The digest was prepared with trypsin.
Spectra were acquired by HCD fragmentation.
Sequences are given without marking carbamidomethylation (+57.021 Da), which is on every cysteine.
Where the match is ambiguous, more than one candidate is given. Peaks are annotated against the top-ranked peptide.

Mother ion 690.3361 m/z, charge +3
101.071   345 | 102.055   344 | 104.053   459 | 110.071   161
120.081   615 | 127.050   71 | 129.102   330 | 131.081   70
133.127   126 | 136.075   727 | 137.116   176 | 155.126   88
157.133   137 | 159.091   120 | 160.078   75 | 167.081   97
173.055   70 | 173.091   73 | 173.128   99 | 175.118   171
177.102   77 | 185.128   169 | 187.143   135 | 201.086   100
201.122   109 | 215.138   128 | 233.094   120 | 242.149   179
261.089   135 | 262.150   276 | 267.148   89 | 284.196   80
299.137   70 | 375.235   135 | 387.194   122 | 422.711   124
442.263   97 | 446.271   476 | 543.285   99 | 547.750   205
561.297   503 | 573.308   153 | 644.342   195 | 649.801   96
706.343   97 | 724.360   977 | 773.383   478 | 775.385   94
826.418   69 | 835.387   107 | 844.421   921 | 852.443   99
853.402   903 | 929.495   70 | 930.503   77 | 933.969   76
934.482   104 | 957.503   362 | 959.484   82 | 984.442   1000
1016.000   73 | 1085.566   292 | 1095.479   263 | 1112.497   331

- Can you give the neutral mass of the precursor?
  Evaluating 3 × (m/z − 1.00728) gives 2067.986 Da.

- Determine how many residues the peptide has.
  The peptide has 18 residues.

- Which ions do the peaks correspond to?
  [(175.118, "y1 +R"), (262.150, "y2 +S"), (375.235, "y3 +L"), (446.271, "y4 +A"), (561.297, "y5 +D"), (724.360, "y6 +Y"), (853.402, "y7 +E"), (984.442, "y8 +M"), (1112.497, "y9 +Q"), (442.263, "b4"), (573.308, "b5 +M"), (644.342, "b6 +A"), (773.383, "b7 +E"), (387.194, "b7^2"), (844.421, "b8 +A"), (422.711, "b8^2"), (957.503, "b9 +L"), (1085.566, "b10 +Q"), (543.285, "b10^2"), (706.343, "y6-H2O"), (835.387, "y7-H2O"), (1095.479, "y9-NH3"), (547.750, "y9-H2O^2"), (826.418, "b8-H2O"), (157.133, "internal LA-CO"), (173.091, "internal AE-CO"), (173.128, "internal LS-CO"), (185.128, "internal LA"), (201.086, "internal AE"), (201.122, "internal LS"), (233.094, "internal ME-CO"), (242.149, "internal LQ"), (261.089, "internal ME"), (101.071, "immonium Q"), (102.055, "immonium E"), (104.053, "immonium M"), (136.075, "immonium Y")]

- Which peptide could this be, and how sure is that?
  KELAMAEALQMEYDALSR
ID confidence: high, 99%

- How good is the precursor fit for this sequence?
  Calculated m/z 690.3396 implies an error of -5.0 ppm.

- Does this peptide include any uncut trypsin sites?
  1, on the C-terminal side of K1.